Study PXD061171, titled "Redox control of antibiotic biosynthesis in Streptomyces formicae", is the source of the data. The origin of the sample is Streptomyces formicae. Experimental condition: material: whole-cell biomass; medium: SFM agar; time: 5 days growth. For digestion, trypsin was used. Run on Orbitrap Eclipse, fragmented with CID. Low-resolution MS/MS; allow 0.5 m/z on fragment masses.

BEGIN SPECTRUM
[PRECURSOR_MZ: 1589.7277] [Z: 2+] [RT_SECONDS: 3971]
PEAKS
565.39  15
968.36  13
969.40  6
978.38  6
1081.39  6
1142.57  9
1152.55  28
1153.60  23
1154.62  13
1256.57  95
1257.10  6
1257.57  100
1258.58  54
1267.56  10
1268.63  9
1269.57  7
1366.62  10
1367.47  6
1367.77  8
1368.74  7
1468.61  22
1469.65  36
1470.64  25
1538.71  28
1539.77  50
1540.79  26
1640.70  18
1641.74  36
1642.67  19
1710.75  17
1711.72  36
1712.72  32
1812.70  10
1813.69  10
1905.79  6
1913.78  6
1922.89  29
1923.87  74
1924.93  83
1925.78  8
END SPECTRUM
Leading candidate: (tmtpro)-LSC(cam)PESYDPDGDGDVDAIC(cam)QDGGK(tmtpro)
Probability: 0.90
Modified residues: a TMTpro tag on the N-terminus, carbamidomethylation on C3, carbamidomethylation on C19 and a TMTpro tag on K24; Share of listed intensity explained: 47%; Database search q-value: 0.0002; Species: Streptomyces formicae
Marked peaks: {"565.39": "y3", "968.36": "y6", "1081.39": "y7", "1152.55": "y8", "1267.56": "y9", "1366.62": "y10", "1538.71": "y12", "1710.75": "y14", "1922.89": "y16", "1257.57": "y21^2", "978.38": "b6", "1256.57": "b8", "1468.61": "b10", "1640.70": "b12", "1812.70": "b14", "1905.79": "y16-NH3", "969.40": "y6 iso1", "1153.60": "y8 iso1", "1268.63": "y9 iso1", "1367.47": "y10 iso1", "1813.69": "b14 iso1"}